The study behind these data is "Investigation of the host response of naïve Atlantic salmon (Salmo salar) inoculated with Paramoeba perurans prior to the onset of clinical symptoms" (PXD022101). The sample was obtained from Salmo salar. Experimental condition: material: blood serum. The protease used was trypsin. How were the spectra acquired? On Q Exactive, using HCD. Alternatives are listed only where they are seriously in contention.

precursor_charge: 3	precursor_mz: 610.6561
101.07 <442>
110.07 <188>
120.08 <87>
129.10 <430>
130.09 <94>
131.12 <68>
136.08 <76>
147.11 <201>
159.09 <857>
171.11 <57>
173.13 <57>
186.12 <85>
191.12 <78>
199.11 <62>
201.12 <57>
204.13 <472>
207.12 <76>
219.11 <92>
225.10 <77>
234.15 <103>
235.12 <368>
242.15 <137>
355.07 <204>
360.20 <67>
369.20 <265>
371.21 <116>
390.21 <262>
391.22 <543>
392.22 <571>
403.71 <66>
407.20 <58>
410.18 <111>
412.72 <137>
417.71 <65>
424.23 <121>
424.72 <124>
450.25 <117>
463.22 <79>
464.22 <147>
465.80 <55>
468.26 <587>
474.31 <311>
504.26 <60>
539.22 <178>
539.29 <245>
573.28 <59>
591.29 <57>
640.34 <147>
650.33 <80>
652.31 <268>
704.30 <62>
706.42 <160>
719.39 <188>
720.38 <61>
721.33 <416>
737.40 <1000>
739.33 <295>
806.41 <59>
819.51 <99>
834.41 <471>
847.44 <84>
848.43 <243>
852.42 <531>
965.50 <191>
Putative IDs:
* SGQHELSLIQPTAPHSK 0.99
Molecular formula: C79H128N24O26
Calculated monoisotopic mass: 1828.9432 Da
Explained intensity: 62%
Bonds covered: 12 of 16
Organism: Salmo salar
Observed mass: 1828.946 Da
Explained peaks:
- 737.40: y7
- 468.26: y4
- 852.42: b8
- 834.41: b8-H2O
- 101.07: Imm-Q
- 129.10: y1-H2O
- 721.33: b7-H2O
- 235.12: PH internal
- 652.31: b6
- 369.20: y7²⁺
- 539.29: y5
- 848.43: y8-NH3
- 147.11: y1
- 965.50: b9
- 110.07: Imm-H
- 719.39: y7-H2O
- 539.22: b5
- 640.34: y6
- 242.15: IQ internal
- 424.72: y8-NH3²⁺
- 424.23: y8-H2O²⁺
- 450.25: y4-H2O
- 371.21: y3
- 410.18: b4
- 234.15: y2
- 130.09: y1-NH3
- 847.44: y8-H2O
- 225.10: HS internal
- 207.12: PH-CO internal
- 360.20: y7-H2O²⁺
- 417.71: b8-H2O²⁺
- 199.11: PT internal
- 720.38: y7-NH3
- 504.26: PTAPH internal
- 407.20: TAPH internal
- 591.29: PTAPHS internal
- 201.12: LS internal
- 173.13: LS-CO internal
- 171.11: PT-CO internal